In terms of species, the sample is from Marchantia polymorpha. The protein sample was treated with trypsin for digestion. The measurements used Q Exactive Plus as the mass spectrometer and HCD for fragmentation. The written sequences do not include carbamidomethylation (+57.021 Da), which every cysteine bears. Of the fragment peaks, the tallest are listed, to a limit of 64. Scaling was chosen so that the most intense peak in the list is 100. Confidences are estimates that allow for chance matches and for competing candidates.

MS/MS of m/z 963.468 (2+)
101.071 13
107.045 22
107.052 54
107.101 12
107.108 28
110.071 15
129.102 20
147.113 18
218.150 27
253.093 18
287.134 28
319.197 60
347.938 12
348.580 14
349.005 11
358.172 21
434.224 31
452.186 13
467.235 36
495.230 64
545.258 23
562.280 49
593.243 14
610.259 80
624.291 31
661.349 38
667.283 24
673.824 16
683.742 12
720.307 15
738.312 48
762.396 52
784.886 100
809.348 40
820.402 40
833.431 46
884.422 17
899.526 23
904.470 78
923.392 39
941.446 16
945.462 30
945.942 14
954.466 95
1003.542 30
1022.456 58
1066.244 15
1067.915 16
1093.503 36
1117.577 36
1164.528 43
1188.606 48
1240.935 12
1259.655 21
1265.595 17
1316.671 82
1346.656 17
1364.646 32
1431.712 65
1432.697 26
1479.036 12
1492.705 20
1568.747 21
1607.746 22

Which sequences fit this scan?
TGQAHDGAANVAATVQDTAK
Reliability: near certain
Next best: none close

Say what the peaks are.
[(101.071, "imm Q"), (110.071, "imm H"), (129.102, "y1-H2O+"), (147.113, "y1+"), (218.150, "y2+"), (253.093, "internal HD"), (287.134, "b3+"), (319.197, "y3+"), (358.172, "b4+"), (434.224, "y4+"), (452.186, "internal QAHD"), (467.235, "a5+"), (495.230, "b5+"), (545.258, "y5-NH3+"), (562.280, "y5+"), (610.259, "b6+"), (624.291, "b14-H2O++"), (661.349, "y6+"), (667.283, "b7+"), (673.824, "b15-H2O++"), (720.307, "b8-H2O+"), (738.312, "b8+"), (762.396, "y7+"), (784.886, "y16++"), (809.348, "b9+"), (820.402, "y17++"), (833.431, "y8+"), (884.422, "y18++"), (904.470, "y9+"), (923.392, "b10+"), (954.466, "p-H2O++"), (1003.542, "y10+"), (1022.456, "b11+"), (1093.503, "b12+"), (1117.577, "y11+"), (1164.528, "b13+"), (1188.606, "y12+"), (1259.655, "y13+"), (1265.595, "b14+"), (1316.671, "y14+"), (1346.656, "b15-H2O+"), (1364.646, "b15+"), (1431.712, "y15+"), (1492.705, "b16+"), (1568.747, "y16+"), (1607.746, "b17+")]